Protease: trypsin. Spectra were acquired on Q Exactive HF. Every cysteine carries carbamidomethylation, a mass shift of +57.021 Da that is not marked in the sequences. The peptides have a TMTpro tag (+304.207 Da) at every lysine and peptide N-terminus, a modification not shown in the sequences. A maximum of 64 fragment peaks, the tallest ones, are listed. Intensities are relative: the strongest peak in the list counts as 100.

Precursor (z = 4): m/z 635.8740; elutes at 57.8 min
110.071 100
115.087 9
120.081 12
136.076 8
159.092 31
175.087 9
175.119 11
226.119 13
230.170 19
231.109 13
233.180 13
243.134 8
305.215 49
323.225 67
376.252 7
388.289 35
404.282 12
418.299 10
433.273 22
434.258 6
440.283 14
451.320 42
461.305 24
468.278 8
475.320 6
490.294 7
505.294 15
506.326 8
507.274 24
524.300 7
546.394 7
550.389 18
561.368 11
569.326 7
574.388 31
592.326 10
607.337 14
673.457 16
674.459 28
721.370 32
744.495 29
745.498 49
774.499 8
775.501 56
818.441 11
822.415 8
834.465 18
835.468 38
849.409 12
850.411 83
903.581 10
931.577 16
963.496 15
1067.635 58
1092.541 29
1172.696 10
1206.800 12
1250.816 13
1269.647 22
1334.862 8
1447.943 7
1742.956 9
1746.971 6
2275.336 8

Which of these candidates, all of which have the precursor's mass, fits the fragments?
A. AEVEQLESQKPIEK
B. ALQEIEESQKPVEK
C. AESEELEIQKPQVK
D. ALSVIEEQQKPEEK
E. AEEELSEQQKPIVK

C
Matched b and y ions by option: 3 for A, 2 for B, 10 for C, 2 for D and 6 for E.

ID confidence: high, 99%
Identified fragments:
b5: 850.41
y4: 775.50
cleaved tag: 305.22
y1: 451.32
b4: 721.37
b7: 1092.54
y2: 550.39
b6: 963.50
b2: 505.29
b3: 592.33
a5: 822.42
b1: 376.25